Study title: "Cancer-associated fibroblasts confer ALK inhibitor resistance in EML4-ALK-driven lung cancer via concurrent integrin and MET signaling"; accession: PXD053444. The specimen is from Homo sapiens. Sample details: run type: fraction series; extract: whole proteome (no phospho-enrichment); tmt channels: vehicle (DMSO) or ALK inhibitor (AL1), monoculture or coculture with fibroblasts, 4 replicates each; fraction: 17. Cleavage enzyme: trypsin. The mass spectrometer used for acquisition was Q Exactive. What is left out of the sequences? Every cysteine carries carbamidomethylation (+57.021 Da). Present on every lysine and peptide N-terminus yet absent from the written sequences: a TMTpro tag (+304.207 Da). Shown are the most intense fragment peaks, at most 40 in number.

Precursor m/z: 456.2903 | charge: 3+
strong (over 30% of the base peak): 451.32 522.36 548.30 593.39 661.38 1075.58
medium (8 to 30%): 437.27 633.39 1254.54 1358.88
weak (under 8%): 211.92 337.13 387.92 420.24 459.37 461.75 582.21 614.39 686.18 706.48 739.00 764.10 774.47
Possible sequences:
1. DQLLAAK 0.99
Monoisotopic mass: 1365.8477 Da
Error: +1.0 ppm
Intensity explained: 72%
Cleavages seen: 6 of 6
Source protein: Spectrin alpha chain, non-erythrocytic 1 (SPTAN1, Q13813)
Residues: 2041-2047
Neutral mass: 1365.849 Da
Fragment matches: 661.38 -> b3+, 548.30 -> b2+, 593.39 -> y3+, 522.36 -> y2+, 451.32 -> y1+, 633.39 -> a3+, 774.47 -> b4+, 420.24 -> b1+, 706.48 -> y4+